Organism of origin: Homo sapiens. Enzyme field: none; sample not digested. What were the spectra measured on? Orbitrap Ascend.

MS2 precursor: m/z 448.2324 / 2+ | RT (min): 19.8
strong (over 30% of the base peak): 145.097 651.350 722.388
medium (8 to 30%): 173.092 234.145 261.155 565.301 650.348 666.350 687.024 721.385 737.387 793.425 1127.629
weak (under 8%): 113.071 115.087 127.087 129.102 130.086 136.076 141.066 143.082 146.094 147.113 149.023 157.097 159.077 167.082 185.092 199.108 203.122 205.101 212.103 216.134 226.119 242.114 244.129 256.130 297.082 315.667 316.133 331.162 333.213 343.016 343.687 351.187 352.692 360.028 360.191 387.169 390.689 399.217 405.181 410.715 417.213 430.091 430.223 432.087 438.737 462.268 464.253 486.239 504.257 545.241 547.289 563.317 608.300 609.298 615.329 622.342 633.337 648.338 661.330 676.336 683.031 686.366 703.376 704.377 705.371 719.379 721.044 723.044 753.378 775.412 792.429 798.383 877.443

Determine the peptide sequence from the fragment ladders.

The neutral mass of the precursor (m/z 448.2324, 2+) is 894.450 Da.

Reading from the C-terminal end, the y series starts at water plus a proton (19.018):
y1 147.113: +128.095 = K
y2 234.145: +87.032 = S
y3 333.213: +99.068 = V
y4 464.253: +131.040 = M
y5 565.301: +101.048 = T
y6 666.350: +101.049 = T
y7 737.387: +71.037 = A
MH+ minus the last y ion: 158.07 = a gap, perhaps A + S, or G + T

b ions read from the N-terminal end; the starting point is a proton (1.007):
b2 159.077: +158.070 = a gap, perhaps A + S, or G + T
b4 331.162: +172.085 = a gap, perhaps A + T

What the steps support is [gap 158.070]ATTMVSK; they leave the rest open.

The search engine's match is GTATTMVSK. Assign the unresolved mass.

- GT: calculated 158.069, observed 158.070
Calculated mass 894.448 Da; observed 894.450 Da.

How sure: 0.99
Explained peaks:
y1 +K 147.113
y2 +S 234.145
y3 +V 333.213
y4 +M 464.253
y5 +T 565.301
y6 +T 666.350
y7 +A 737.387
b2 +GT 159.077
b4 +AT 331.162
y1-H2O 129.102
y1-NH3 130.086
y2-H2O 216.134
y5-H2O 547.289
y6-H2O 648.338
y7-H2O 719.379
y7-H2O++ 360.191
y8-H2O++ 410.715
b2-H2O 141.066
b3-H2O 212.103
b6-H2O 545.241
internal ATTM 405.181
Probable second peptide in the scan: TAASTSRSL, 2+, precursor 447.24. Ions: b2 173.092, b3 244.129, y4 462.268, y5 563.317, y6 650.348, y7 721.385